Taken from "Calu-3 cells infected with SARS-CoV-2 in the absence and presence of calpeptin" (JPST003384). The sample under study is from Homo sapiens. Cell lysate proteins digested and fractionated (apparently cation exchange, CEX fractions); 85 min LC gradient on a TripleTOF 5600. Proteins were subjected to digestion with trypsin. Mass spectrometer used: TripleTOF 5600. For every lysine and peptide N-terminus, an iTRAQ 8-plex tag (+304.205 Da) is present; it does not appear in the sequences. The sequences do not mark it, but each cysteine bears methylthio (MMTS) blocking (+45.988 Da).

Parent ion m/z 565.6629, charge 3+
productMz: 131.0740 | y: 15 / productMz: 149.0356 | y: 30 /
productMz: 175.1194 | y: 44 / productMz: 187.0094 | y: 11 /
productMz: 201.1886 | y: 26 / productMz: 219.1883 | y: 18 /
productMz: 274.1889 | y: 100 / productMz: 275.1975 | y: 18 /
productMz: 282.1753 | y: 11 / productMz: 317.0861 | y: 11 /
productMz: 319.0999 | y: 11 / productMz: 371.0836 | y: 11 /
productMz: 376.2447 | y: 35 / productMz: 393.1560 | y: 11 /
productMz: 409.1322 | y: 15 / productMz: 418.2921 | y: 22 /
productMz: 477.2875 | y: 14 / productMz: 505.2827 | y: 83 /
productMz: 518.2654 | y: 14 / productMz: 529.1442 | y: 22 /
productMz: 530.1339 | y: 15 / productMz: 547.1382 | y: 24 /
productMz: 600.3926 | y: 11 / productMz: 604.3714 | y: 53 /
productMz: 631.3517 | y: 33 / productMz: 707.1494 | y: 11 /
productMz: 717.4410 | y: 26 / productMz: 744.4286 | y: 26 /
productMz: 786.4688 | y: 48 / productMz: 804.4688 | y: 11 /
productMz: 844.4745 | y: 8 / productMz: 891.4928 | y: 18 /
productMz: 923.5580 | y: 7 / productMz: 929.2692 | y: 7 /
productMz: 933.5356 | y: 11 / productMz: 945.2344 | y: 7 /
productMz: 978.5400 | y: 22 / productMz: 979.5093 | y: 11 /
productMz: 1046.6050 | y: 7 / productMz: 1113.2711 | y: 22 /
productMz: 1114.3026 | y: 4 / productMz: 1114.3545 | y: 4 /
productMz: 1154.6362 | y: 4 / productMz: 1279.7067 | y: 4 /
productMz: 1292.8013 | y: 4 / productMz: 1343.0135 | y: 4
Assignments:
y1 +R 175.12
y2 +V 274.19
y4 +ED 518.27
y5 +L 631.35
y6 +I 744.43
y7 +F 891.49
y8 +S 978.54
b1 +A 376.24
b2 +E 505.28
b3 +V 604.37
b4 +L 717.44
b5 +S 804.47
b5-H2O 786.47
b6-H2O 933.54
b7-H2O 1046.61
Ranked matches:
#1 AEVLSFILEDVR (confidence 0.90)
Modified residues: only the fixed ones
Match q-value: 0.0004
Protein: Symplekin (SYMPK, Q92797)
Residues: 602-613
Organism: Homo sapiens
Order not shown by the fragments: E9-D10